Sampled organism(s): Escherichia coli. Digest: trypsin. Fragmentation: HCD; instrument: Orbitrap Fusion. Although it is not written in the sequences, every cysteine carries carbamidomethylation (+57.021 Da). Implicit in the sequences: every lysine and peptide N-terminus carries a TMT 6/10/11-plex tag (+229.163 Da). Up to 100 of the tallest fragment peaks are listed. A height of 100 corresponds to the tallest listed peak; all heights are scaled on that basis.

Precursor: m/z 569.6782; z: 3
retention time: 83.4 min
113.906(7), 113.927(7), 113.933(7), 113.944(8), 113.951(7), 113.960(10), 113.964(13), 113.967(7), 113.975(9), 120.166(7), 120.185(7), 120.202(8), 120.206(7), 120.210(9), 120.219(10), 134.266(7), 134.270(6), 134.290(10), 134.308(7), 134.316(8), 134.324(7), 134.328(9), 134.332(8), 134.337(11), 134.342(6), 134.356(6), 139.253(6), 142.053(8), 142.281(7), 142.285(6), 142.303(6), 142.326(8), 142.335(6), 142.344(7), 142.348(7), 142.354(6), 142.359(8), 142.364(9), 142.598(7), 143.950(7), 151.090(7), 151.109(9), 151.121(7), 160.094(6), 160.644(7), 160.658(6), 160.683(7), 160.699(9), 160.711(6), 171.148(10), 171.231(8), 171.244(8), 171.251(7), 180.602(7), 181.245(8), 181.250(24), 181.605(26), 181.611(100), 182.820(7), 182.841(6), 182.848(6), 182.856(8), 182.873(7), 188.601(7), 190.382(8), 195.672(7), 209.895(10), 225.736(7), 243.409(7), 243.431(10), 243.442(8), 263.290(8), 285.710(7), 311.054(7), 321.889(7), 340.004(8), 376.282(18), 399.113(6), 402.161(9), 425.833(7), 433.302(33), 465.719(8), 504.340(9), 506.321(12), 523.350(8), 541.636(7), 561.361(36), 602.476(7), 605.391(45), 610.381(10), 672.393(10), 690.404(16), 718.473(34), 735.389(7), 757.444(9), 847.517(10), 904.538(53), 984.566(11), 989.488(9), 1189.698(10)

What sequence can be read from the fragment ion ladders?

The precursor is at m/z 569.6782, its charge is 3+, and its neutral mass is 1706.013 Da.

Reading from the C-terminal end, the y series starts at water plus a proton (19.018):
y1 376.282: +357.264 = K(+229.16)
y2 433.302: +57.020 = G
y3 504.340: +71.038 = A
y4 561.361: +57.021 = G
y5 690.404: +129.043 = E
Step from the final y ion to the whole peptide (MH+): 1016.62 = a gap, left open

The b ions, taken from the N-terminus, build up from a proton (1.007):
b2 506.321: +505.314 = a gap consistent with L/I + Y, after taking off the terminal +229.16
b3 605.391: +99.070 = V
b4 718.473: +113.082 = L/I
b5 847.517: +129.044 = E
b6 904.538: +57.021 = G

Between the cleavages of b 904.538 and y 690.404, by the precursor mass: 113.09 = L/I

The steps fix [505.314]VLEGLEGAGK, where a mass stands for residues that they leave open. L stands for leucine or isoleucine, which have the same mass.

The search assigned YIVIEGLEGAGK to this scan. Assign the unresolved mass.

505.314 = [TMT6plex]-YI (calculated 505.310)
Calculated mass 1706.002 Da; observed 1706.013 Da.

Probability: 0.99
Fragment annotation: 904.538 b6; 605.391 b3; 561.361 y4; 718.473 b4; 433.302 y2; 376.282 y1; 690.404 y5; 506.321 b2; 847.517 b5; 672.393 y5-H2O; 504.340 y3